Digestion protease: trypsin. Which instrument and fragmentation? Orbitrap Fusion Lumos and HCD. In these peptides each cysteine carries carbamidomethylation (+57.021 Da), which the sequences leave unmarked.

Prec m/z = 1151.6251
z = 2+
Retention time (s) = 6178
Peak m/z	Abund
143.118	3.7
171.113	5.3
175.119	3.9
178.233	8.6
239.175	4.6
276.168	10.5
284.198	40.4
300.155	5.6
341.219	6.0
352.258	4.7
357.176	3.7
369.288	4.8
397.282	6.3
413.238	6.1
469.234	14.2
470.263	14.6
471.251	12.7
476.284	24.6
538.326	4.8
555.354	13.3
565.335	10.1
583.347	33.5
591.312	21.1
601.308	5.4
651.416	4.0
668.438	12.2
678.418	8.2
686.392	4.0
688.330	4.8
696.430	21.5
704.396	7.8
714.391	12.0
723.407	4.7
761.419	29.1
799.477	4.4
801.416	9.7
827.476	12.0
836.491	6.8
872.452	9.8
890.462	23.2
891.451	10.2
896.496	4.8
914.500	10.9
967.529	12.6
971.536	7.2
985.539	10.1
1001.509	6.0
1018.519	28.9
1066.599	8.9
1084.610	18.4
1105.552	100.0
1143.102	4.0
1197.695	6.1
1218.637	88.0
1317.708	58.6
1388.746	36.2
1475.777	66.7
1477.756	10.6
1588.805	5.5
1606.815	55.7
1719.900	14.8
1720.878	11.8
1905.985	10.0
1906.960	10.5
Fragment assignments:
175.119 → y1+
276.168 → y2+
476.284 → y4+
591.312 → y5+
704.396 → y6+
761.419 → y7+
890.462 → y8+
1018.519 → y9+
1105.552 → y10+
1218.637 → y11+
1317.708 → y12+
1388.746 → y13+
1475.777 → y14+
1606.815 → y15+
1719.900 → y16+
171.113 → b2+
284.198 → b3+
397.282 → b4+
583.347 → b6+
696.430 → b7+
827.476 → b8+
914.500 → b9+
985.539 → b10+
1084.610 → b11+
1197.695 → b12+
686.392 → y6-H2O+
872.452 → y8-H2O+
601.308 → y11-NH3++
1588.805 → y15-H2O+
565.335 → b6-H2O+
678.418 → b7-H2O+
896.496 → b9-H2O+
967.529 → b10-H2O+
1066.599 → b11-H2O+
143.118 → a2+
369.288 → a4+
555.354 → a6+
668.438 → a7+
799.477 → a8+
1143.102 → prec-NH3++
300.155 → IGE internal
413.238 → LIGE internal
Plausible peptides:
1) GLLIGEIMSAVLSQEGIDSLTR (confidence 99%)
Mods: none
Theoretical neutral mass: 2301.2250 Da
Error: +4.6 ppm
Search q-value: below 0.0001
Measured neutral mass: 2301.236 Da
Order taken from the database: G1-L2, G5-E6, S19-L20